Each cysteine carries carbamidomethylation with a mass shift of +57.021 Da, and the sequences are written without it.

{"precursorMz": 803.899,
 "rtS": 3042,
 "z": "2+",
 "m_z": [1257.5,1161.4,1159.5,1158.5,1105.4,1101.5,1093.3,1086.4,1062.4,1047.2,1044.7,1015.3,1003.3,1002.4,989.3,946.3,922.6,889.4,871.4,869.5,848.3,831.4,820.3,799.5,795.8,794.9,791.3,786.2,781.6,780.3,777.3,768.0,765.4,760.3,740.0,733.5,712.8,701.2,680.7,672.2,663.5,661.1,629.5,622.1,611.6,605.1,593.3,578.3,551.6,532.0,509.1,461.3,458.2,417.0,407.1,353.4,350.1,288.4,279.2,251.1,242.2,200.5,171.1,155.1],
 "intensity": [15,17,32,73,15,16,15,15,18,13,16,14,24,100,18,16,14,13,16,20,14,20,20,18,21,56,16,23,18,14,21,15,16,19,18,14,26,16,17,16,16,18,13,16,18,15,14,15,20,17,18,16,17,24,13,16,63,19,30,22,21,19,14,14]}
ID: MFAVGVGNAVEDELR (secure, 99%)
Mods: none
Chemical formula: C69H111N19O23S
Calculated monoisotopic mass: 1605.7821 Da
Bond coverage: 9 of 14
Source protein: Matrilin-1 (MATN1, A0A4X1SK61)
Species: Sus scrofa
Observed mass: 1605.783 Da
Order not shown by the fragments: M1-F2, G7-N8, E11-D12, E13-R15
Peak identities: 417.0: y3; 661.1: y5; 760.3: y6; 831.4: y7; 1002.4: y9; 1101.5: y10; 1158.5: y11; 1257.5: y12; 629.5: y12²⁺; 279.2: b2; 350.1: b3; 605.1: b6; 946.3: b10; 251.1: a2; 794.9: precursor-H2O²⁺; 1003.3: y9 13C; 1159.5: y11 13C

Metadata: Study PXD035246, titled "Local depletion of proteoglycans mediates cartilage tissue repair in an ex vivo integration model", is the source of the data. The sample is from Sus scrofa domesticus. Cleavage enzyme: trypsin. Tandem mass spectra were obtained on Orbitrap Fusion Lumos by means of HCD fragmentation. MS2 resolution: low (0.5 m/z tolerance).